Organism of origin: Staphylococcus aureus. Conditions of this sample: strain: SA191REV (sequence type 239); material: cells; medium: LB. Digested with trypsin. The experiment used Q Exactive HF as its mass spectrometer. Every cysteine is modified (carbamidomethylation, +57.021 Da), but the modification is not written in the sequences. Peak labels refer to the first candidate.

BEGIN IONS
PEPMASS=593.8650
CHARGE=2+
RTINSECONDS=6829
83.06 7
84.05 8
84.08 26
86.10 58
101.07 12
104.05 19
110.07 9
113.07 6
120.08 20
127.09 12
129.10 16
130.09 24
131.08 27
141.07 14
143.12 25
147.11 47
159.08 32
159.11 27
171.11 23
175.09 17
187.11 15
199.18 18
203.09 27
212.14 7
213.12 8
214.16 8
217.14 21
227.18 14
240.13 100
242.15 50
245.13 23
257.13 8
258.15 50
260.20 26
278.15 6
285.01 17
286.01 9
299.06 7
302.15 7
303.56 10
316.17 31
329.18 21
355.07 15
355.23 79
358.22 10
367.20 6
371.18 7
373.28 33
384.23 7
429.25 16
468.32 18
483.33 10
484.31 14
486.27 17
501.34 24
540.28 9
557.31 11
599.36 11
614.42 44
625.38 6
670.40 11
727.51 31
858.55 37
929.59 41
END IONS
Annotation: b3-H2O+ at 240.13, int. ILQ at 355.23, imm. L/I at 86.10, int. LQ at 242.15, b3+ at 258.15, y1+ at 147.11, y5+ at 614.42, y8+ at 929.59, y7+ at 858.55, y3+ at 373.28, b2+ at 159.08, int. AMI at 316.17, y6+ at 727.51, int. SV-CO at 159.11, a2+ at 131.08, int. AM at 203.09, y2+ at 260.20, imm. K-NH3 at 84.08, int. VA-CO at 143.12, y1-NH3+ at 130.09, y4+ at 501.34, int. MI at 245.13, int. VA at 171.11, int. MI-CO at 217.14, b4+ at 329.18, imm. M at 104.05, int. IL-CO at 199.18, int. ILQL at 468.32, int. MILQ at 486.27, int. AM-CO at 175.09, int. AMIL at 429.25, y1-H2O+ at 129.10, int. SV at 187.11, b2-H2O+ at 141.07, y4-NH3+ at 484.31, int. IL at 227.18, imm. Q at 101.07, y4-H2O+ at 483.33, int. MIL at 358.22, imm. Q-NH3 at 84.05, int. LQ-CO at 214.16, int. VAM at 302.15
Match: ASVAMILQLLK
Posterior probability: 99%
Modified residues: none; Molecular formula: C54H99N13O14S; Calculated mass: 1185.7155 Da; Error: -0.1 ppm; Share of listed intensity explained: 85%; Cleavages seen: 9 of 10; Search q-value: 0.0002; Observed mass: 1185.715 Da; Residues whose order the peaks leave open: A1-S2